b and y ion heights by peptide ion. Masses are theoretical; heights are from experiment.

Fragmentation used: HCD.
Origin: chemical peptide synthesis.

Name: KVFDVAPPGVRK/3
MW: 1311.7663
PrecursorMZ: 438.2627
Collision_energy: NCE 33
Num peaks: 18
147.113 3 y1
228.171 1 b2
278.682 16 y5(2+)
303.214 1 y2
327.208 35 y6(2+)
362.727 1 y7(2+)
375.239 3 b3
402.282 1 y3
456.253 2 b9(2+)
459.304 13 y4
490.266 18 b4
556.357 100 y5
589.334 23 b5
653.409 45 y6
660.372 18 b6
724.446 4 y7
911.499 8 b9
938.542 1 y9

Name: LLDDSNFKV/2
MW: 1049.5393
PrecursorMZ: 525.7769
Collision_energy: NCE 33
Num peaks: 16
118.086 4 y1
227.175 44 b2
246.181 52 y2
342.202 7 b3
355.179 1 y6(2+)
393.250 24 y3
457.229 2 b4
469.235 2 y8(2+)
507.293 8 y4
544.261 1 b5
594.325 25 y5
658.304 1 b6
709.352 21 y6
805.373 1 b7
824.378 100 y7
937.463 36 y8

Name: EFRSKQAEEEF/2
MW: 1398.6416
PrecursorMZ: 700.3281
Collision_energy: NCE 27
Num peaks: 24
166.086 21 y1
277.118 36 b2
295.129 9 y2
388.706 2 b6(2+)
424.171 8 y3
424.225 3 b7(2+)
433.219 10 b3
488.746 15 b8(2+)
520.251 4 b4
553.267 47 b9(2+)
562.273 5 y9(2+)
617.789 100 b10(2+)
624.251 4 y5
635.807 31 y10(2+)
648.346 18 b5
752.310 3 y6
776.405 22 b6
847.442 17 b7
880.405 1 y7
967.437 2 y8
976.485 28 b8
1105.527 19 b9
1123.538 2 y9
1234.570 3 b10

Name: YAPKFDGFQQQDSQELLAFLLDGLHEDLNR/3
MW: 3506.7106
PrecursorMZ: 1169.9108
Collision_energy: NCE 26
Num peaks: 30
175.119 13 y1
235.108 6 b2
392.191 10 y6(2+)
402.246 16 y3
477.244 34 y8(2+)
517.273 11 y4
534.757 37 y9(2+)
591.299 15 y10(2+)
607.324 8 b5
646.315 14 y5
647.841 10 y11(2+)
721.375 16 y12(2+)
722.351 16 b6
756.894 11 y13(2+)
783.374 17 y6
813.436 12 y14(2+)
885.392 17 b15(2+)
896.458 11 y7
926.441 6 b8
941.934 9 b16(2+)
953.480 38 y8
998.476 15 b17(2+)
1033.995 17 b18(2+)
1054.499 7 b9
1068.507 100 y9
1107.529 15 b19(2+)
1181.591 61 y10
1294.675 32 y11
1441.743 26 y12
1512.781 19 y13

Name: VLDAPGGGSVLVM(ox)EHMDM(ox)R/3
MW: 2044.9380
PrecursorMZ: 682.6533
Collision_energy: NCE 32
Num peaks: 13
175.119 25 y1
213.160 65 b2
322.154 40 y2
328.187 100 b3
399.224 11 b4
597.259 4 y9(2+)
754.373 4 b9
775.842 15 y14(2+)
824.368 88 y15(2+)
859.887 10 y16(2+)
981.359 25 y7
1080.427 20 y8
1193.511 16 y9